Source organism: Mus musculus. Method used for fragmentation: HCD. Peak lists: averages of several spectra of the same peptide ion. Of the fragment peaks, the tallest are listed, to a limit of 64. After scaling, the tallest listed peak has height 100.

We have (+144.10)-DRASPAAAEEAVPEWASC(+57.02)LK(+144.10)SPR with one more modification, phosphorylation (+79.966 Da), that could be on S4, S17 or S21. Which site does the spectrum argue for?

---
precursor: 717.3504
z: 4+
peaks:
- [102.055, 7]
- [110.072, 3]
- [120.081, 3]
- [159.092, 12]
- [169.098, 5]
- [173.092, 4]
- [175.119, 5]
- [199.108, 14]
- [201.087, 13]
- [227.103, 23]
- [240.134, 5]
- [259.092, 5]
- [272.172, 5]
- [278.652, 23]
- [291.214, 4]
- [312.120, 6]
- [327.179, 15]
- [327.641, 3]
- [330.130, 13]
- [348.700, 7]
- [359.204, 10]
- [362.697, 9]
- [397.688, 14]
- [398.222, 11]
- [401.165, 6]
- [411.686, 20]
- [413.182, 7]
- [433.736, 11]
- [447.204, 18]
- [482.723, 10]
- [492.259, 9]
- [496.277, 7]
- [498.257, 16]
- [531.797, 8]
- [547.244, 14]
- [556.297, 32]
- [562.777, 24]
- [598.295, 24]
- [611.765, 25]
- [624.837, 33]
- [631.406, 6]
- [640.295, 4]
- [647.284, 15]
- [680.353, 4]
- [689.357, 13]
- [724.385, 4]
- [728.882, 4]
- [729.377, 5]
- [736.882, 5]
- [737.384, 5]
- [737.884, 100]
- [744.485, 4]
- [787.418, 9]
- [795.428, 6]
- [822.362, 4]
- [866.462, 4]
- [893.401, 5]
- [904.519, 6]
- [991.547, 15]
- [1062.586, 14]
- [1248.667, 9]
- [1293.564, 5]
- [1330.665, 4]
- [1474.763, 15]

The signal assigned to b(10)^2 at 611.765, y(9)^2 at 624.837 and y(11)^2 at 737.884 is compatible with S4 and not with S17. Judged by b(10)^2 at 611.765, y(9)^2 at 624.837 and y(11)^2 at 737.884, the fit is to S4 and not to S21. Site: S4. Peptide: (+144.10)-DRAS(+79.97)PAAAEEAVPEWASC(+57.02)LK(+144.10)SPR.

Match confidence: near certain
Labelled peaks: y(1) (175.119), y(2) (272.172), y(3) (359.204), y(4) (631.406), y(5) (744.485), y(6) (904.519), y(7) (991.547), y(7)^2 (496.277), y(8) (1062.586), y(8)^2 (531.797), y(9) (1248.667), y(9)^2 (624.837), y(10)^2 (689.357), y(11) (1474.763), y(11)^2 (737.884), y(11)^3 (492.259), y(12)^2 (787.418), b(4)^2 (327.641), b(6) (822.362), b(6)^2 (411.686), b(7) (893.401), b(7)^2 (447.204), b(8)^2 (482.723), b(9)^2 (547.244), b(10)^2 (611.765), b(11) (1293.564), b(11)^2 (647.284), y(10)-H2O^2 (680.353), y(11)-H2O^2 (728.882), y(11)-NH3^2 (729.377), b(4)-H3PO4 (556.297), b(4)-H3PO4^2 (278.652), b(5)-H3PO4^2 (327.179), b(6)-H3PO4 (724.385), b(6)-H3PO4^2 (362.697), b(7)-H3PO4 (795.428), b(8)-H3PO4 (866.462), b(8)-H3PO4^2 (433.736), b(9)-H3PO4^2 (498.257), b(10)-H3PO4^2 (562.777), b(11)-H3PO4^2 (598.295), int. PA (169.098), int. AE-CO (173.092), int. PE-CO (199.108), int. AE (201.087), int. PE (227.103), int. PAA (240.134), int. EE (259.092), int. AEE-H2O (312.120), int. AEE (330.130), int. AAEE (401.165), int. PEW (413.182), immonium E (102.055), immonium W (159.092)